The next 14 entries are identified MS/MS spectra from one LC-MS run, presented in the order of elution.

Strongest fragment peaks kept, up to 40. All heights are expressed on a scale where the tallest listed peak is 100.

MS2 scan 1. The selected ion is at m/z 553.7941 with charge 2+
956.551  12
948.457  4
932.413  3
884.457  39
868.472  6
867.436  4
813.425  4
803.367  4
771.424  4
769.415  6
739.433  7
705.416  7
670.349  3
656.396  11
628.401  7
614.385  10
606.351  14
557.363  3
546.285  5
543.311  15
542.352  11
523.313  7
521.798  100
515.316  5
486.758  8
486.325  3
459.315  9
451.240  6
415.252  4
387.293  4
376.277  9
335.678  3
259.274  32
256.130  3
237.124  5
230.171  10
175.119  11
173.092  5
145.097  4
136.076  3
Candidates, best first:
1. [+229.1629]-GQQLM[+15.9949]ER (prob. 90%)
Mass error: -1.5 ppm
Peak annotations:
- 175.119: y1
- 230.171: cleaved tag
- 415.252: b2
- 515.316: a3
- 521.798: p-64^2
- 543.311: b3
- 628.401: a4
- 656.396: b4
- 739.433: b5-64
- 803.367: y6-17
- 868.472: b6-64

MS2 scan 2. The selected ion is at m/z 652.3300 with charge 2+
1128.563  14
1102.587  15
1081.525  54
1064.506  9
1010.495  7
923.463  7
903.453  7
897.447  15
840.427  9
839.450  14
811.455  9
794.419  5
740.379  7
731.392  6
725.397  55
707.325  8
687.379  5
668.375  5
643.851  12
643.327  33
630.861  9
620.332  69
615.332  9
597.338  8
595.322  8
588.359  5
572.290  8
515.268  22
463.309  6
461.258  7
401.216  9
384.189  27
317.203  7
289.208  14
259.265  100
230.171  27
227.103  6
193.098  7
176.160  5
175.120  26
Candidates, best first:
1. [+229.1629]-SM[+15.9949]DGAPVPER (prob. 99%)
Mass error: +1.0 ppm
Peak annotations:
- 175.120: y1
- 230.171: cleaved tag
- 289.208: a1
- 317.203: b1
- 384.189: y3-17
- 401.216: y3
- 515.268: b3-64
- 572.290: b4-64
- 597.338: y5
- 620.332: p-64^2
- 643.327: p-18^2
- 668.375: y6
- 707.325: b5
- 725.397: y7
- 740.379: b6-64
- 839.450: b7-64
- 840.427: y8
- 903.453: b7
- 923.463: y9-64

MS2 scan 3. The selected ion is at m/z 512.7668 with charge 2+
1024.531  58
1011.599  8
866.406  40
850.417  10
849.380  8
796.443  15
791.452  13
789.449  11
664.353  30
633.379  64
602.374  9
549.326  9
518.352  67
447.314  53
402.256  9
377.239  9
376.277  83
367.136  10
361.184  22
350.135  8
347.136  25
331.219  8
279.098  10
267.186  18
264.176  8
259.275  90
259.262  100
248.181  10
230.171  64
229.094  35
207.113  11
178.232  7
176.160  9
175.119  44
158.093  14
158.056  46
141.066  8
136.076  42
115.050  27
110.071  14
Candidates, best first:
1. [+229.1629]-TAFDADR (prob. 90%)
Mass error: +0.2 ppm
Peak annotations:
- 158.093: y1-17
- 175.119: y1
- 230.171: cleaved tag
- 331.219: b1
- 361.184: y3
- 402.256: b2
- 549.326: b3
- 664.353: b4
- 850.417: b6
- 1024.531: p

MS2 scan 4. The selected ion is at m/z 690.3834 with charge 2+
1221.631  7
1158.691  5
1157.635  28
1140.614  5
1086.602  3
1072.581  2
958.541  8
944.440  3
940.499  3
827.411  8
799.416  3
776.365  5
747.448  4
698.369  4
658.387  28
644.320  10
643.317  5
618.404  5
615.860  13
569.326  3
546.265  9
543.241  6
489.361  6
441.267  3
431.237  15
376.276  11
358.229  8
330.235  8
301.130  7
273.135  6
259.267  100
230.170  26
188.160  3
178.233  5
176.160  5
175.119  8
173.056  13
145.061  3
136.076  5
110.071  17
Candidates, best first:
1. [+229.1629]-QM[+15.9949]QEELK[+229.1629] (prob. 90%)
Mass error: -0.7 ppm
Peak annotations:
- 230.170: cleaved tag
- 330.235: a1
- 358.229: b1
- 376.276: y1
- 441.267: b2-64
- 489.361: y2
- 569.326: b3-64
- 618.404: y3
- 658.387: p-64^2
- 698.369: b4-64
- 747.448: y4
- 827.411: b5-64
- 940.499: b6-64
- 958.541: y6-64

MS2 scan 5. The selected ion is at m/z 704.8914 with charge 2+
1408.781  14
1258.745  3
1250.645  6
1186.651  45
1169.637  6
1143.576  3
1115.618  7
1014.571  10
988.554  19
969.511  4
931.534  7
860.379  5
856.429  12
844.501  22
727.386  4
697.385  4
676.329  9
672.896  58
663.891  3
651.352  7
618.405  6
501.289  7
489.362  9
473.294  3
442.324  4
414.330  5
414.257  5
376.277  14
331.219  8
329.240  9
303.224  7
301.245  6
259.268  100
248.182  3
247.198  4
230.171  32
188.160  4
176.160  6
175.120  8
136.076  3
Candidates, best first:
1. [+229.1629]-TM[+15.9949]SPEELK[+229.1629] (prob. 90%)
Mass error: -0.2 ppm
Peak annotations:
- 230.171: cleaved tag
- 303.224: a1
- 331.219: b1
- 376.277: y1
- 414.257: b2-64
- 489.362: y2
- 501.289: b3-64
- 618.405: y3
- 672.896: p-64^2
- 727.386: b5-64
- 844.501: y5
- 856.429: b6-64
- 931.534: y6
- 969.511: b7-64
- 1014.571: y7-64
- 1408.781: p

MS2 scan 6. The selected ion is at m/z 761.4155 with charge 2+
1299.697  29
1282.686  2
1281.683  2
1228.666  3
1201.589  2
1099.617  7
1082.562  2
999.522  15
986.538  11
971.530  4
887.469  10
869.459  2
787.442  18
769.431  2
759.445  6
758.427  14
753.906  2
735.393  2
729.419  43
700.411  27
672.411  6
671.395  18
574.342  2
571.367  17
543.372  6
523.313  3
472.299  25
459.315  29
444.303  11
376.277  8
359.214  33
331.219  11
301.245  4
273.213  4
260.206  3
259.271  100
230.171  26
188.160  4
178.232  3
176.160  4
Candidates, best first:
1. [+229.1629]-EIVESPDM[+15.9949]K[+229.1629] (prob. 99%)
Mass error: +0.2 ppm
Peak annotations:
- 230.171: cleaved tag
- 331.219: a1
- 359.214: b1
- 376.277: y1
- 444.303: a2
- 459.315: y2-64
- 472.299: b2
- 523.313: y2
- 543.372: a3
- 571.367: b3
- 574.342: y3-64
- 671.395: y4-64
- 672.411: a4
- 700.411: b4
- 729.419: p-64^2
- 735.393: y4
- 758.427: y5-64
- 759.445: a5
- 769.431: b5-18
- 787.442: b5
- 887.469: y6-64
- 971.530: a7
- 986.538: y7-64
- 999.522: b7
- 1082.562: b8-64
- 1099.617: y8-64

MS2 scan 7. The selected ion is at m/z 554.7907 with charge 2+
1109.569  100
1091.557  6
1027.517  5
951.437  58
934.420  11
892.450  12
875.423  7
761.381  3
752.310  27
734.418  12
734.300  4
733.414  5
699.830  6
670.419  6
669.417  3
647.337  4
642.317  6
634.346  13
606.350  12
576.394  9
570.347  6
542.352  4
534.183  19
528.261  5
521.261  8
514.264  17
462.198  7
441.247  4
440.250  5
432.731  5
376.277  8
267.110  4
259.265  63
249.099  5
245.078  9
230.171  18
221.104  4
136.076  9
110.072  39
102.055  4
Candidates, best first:
1. [+229.1629]-SM[+15.9949]GIVIED (prob. 90%)
Mass error: -1.5 ppm
Peak annotations:
- 102.055: imm E
- 230.171: cleaved tag
- 245.078: y2-18
- 521.261: b3
- 570.347: b4-64
- 606.350: a4
- 634.346: b4
- 669.417: b5-64
- 733.414: b5

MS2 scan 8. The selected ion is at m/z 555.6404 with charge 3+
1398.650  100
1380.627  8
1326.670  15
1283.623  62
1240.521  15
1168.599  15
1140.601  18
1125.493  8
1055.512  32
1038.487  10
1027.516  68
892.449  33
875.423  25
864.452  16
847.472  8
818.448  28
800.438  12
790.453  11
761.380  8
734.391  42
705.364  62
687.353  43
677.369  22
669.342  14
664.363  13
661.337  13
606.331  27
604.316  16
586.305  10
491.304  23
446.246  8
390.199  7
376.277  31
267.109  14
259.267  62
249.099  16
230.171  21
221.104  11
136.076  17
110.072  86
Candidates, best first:
1. [+229.1629]-TDGTTILGADDK[+229.1629] (prob. 99%)
Mass error: -2.4 ppm
Peak annotations:
- 230.171: cleaved tag
- 376.277: y1
- 446.246: b2
- 491.304: y2
- 586.305: b4-18
- 604.316: b4
- 606.331: y3
- 677.369: y4
- 687.353: b5-18
- 705.364: b5
- 734.391: y5
- 790.453: a6
- 800.438: b6-18
- 818.448: b6
- 847.472: y6

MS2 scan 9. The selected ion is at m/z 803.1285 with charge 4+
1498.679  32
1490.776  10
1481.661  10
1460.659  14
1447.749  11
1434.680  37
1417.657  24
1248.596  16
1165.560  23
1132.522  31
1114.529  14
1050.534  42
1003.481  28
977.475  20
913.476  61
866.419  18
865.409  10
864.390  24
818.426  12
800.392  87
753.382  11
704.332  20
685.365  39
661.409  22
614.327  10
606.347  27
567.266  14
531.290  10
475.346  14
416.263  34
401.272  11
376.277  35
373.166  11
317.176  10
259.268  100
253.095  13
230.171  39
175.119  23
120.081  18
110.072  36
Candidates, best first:
1. [+229.1629]-TAFGM[+15.9949]ESAESAEENRSDQESFGEVK[+229.1629] (prob. 90%)
Mass error: -0.7 ppm
Peak annotations:
- 120.081: imm F
- 230.171: cleaved tag
- 376.277: y1
- 475.346: y2
- 606.347: b4
- 661.409: y4
- 753.382: b5
- 818.426: b6-64
- 977.475: y15^2

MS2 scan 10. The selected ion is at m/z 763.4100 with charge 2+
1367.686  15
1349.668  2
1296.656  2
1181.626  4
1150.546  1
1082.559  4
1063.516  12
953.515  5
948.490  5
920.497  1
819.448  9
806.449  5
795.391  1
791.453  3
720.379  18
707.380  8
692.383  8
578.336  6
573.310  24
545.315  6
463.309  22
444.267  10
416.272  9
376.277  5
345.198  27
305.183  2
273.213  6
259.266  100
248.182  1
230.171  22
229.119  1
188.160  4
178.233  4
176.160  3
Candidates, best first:
1. [+229.1629]-DVEFVEDSK[+229.1629] (prob. 99%)
Mass error: -1.5 ppm
Peak annotations:
- 229.119: internal VE
- 230.171: cleaved tag
- 345.198: b1
- 376.277: y1
- 416.272: a2
- 444.267: b2
- 463.309: y2
- 545.315: a3
- 573.310: b3
- 578.336: y3
- 692.383: a4
- 707.380: y4
- 720.379: b4
- 791.453: a5
- 806.449: y5
- 819.448: b5
- 920.497: a6
- 948.490: b6
- 953.515: y6
- 1063.516: b7
- 1082.559: y7
- 1150.546: b8
- 1181.626: y8

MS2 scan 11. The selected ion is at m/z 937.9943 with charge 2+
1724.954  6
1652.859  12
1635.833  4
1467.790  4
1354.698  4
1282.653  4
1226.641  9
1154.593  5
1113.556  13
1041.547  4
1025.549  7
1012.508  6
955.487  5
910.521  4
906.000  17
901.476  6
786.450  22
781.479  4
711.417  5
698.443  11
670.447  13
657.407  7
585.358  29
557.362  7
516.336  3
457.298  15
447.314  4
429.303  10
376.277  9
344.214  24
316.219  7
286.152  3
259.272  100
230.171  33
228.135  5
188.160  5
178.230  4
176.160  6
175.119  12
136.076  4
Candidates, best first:
1. [+229.1629]-NLQIM[+15.9949]EDEQLIQR (prob. 99%)
Mass error: -1.6 ppm
Peak annotations:
- 175.119: y1
- 230.171: cleaved tag
- 286.152: y2-17
- 316.219: a1
- 344.214: b1
- 429.303: a2
- 457.298: b2
- 557.362: a3
- 585.358: b3
- 657.407: y5
- 670.447: a4
- 698.443: b4
- 781.479: b5-64
- 786.450: y6
- 901.476: y7
- 906.000: p-64^2
- 910.521: b6-64
- 1012.508: y8-18
- 1025.549: b7-64
- 1113.556: y9-64
- 1154.593: b8-64
- 1226.641: y10-64
- 1282.653: b9-64
- 1354.698: y11-64
- 1467.790: y12-64

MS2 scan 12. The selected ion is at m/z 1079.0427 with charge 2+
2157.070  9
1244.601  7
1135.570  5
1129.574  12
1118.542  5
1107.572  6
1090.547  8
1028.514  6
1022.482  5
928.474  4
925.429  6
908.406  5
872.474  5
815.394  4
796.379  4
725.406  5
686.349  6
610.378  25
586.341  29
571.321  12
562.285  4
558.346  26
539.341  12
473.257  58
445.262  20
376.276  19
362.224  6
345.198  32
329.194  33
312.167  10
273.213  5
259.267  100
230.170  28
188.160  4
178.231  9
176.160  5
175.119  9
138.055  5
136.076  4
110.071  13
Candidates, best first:
1. [+229.1629]-DQLPTEDEQFDAYK[+229.1629] (prob. 99%)
Mass error: +1.4 ppm
Peak annotations:
- 136.076: imm Y
- 230.170: cleaved tag
- 345.198: b1
- 376.276: y1
- 445.262: a2
- 473.257: b2
- 539.341: y2
- 558.346: a3
- 586.341: b3
- 610.378: y3
- 725.406: y4
- 872.474: y5
- 1028.514: b7
- 1129.574: y7
- 1244.601: y8
- 2157.070: p

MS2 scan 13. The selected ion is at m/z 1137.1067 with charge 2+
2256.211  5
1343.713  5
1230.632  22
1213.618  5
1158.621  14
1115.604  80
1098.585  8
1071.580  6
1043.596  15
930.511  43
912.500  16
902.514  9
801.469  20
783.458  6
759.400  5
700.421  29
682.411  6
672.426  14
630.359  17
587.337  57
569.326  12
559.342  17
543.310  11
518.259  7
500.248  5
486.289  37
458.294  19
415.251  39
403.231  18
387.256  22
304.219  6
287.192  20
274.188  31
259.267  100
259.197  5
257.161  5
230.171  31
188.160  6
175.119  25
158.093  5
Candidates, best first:
1. [+229.1629]-GQATITEIDGTVVEINEVR (prob. 99%)
Mass error: -5.5 ppm
Peak annotations:
- 158.093: y1-17
- 175.119: y1
- 230.171: cleaved tag
- 257.161: y2-17
- 259.197: a1
- 274.188: y2
- 287.192: b1
- 387.256: a2
- 403.231: y3
- 415.251: b2
- 458.294: a3
- 486.289: b3
- 500.248: y4-17
- 559.342: a4
- 569.326: b4-18
- 587.337: b4
- 630.359: y5
- 672.426: a5
- 682.411: b5-18
- 700.421: b5
- 759.400: y6
- 783.458: b6-18
- 801.469: b6
- 902.514: a7
- 912.500: b7-18
- 930.511: b7
- 1043.596: b8
- 1098.585: y10-17
- 1115.604: y10
- 1158.621: b9
- 1213.618: y11-17
- 1230.632: y11
- 1343.713: y12

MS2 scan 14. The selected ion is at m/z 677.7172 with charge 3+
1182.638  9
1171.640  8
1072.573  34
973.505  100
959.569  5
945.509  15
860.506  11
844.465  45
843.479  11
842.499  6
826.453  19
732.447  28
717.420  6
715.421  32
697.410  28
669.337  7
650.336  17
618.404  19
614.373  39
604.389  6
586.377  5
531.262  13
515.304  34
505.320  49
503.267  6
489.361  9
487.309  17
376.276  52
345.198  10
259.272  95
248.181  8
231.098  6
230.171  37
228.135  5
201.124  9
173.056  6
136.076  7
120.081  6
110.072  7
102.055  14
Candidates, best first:
1. [+229.1629]-EGVVTEEVVQNIEK[+229.1629] (prob. 99%)
Mass error: -0.2 ppm
Peak annotations:
- 102.055: imm E
- 201.124: internal VT
- 228.135: internal VQ
- 230.171: cleaved tag
- 231.098: internal TE
- 376.276: y1
- 487.309: a3
- 505.320: y2
- 515.304: b3
- 586.377: a4
- 614.373: b4
- 618.404: y3
- 697.410: b5-18
- 715.421: b5
- 732.447: y4
- 826.453: b6-18
- 842.499: y5-18
- 843.479: y5-17
- 844.465: b6
- 860.506: y5
- 945.509: a7
- 959.569: y6
- 973.505: b7
- 1072.573: b8
- 1171.640: b9

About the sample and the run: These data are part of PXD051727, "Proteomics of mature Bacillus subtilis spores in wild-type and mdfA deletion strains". Biological source: Bacillus subtilis PY79. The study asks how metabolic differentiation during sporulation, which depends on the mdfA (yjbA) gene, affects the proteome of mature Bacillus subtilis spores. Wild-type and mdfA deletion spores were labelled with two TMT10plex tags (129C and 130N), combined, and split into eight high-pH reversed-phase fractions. Sample conditions: strain: PY79; material: mature spores; extract: high pH reversed-phase peptide fraction; fraction: 1. The digesting enzyme was trypsin. Instrument of acquisition: Orbitrap Fusion.